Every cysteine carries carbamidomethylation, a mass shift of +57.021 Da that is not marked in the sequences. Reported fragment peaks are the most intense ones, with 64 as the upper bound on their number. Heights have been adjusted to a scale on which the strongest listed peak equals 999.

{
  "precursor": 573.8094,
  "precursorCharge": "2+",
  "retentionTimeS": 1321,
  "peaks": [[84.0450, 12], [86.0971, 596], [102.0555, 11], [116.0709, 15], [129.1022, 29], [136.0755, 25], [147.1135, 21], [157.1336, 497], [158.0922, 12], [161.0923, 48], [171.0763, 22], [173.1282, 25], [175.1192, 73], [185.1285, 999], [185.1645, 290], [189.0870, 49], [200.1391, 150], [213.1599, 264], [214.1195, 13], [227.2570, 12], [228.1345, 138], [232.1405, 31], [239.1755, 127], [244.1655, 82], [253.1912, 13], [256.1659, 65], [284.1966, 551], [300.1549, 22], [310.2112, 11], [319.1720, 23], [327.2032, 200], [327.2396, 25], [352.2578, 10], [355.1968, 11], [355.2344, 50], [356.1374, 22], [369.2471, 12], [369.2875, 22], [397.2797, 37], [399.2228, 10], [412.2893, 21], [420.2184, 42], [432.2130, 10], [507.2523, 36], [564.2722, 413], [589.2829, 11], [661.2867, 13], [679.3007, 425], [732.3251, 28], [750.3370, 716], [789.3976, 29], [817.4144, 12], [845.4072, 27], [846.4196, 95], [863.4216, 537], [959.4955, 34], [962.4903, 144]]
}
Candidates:
#1 ALVLADGSTSGR - near certain, 99%
Chemical formula: C47H83N15O18
Calculated mass: 1145.6041 Da
Precursor mass error: +0.2 ppm
Backbone bonds with an ion: 10 of 11
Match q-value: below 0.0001
Source protein: Kelch motif/HYR domain protein (MXAN_6245, Q1CYZ9)
Species: Myxococcus xanthus
Measured neutral mass: 1145.604 Da
Peak annotations:
185.1285  b2
750.3370  y8
86.0971  imm(L/I)
284.1966  b3
863.4216  y9
157.1336  a2
679.3007  y7
564.2722  y6
185.1645  internal-LV-CO
213.1599  internal-LV
962.4903  y10
175.1192  y1
189.0870  internal-ST
161.0923  internal-ST-CO
420.2184  y4
397.2797  b4
507.2523  y5
232.1405  y2
732.3251  y8-H2O
845.4072  y9-H2O
319.1720  y3
369.2875  a4
300.1549  internal-LAD
171.0763  internal-ST-H2O
661.2867  y7-H2O
158.0922  y1-NH3
399.2228  internal-VLAD
432.2130  y9^2+

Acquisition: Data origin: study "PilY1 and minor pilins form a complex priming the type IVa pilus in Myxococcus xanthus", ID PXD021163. The origin of the sample is Myxococcus xanthus DK 1622. Sample details: strain: DK1622 derivative. Proteolysis: trypsin. Recorded on Q Exactive.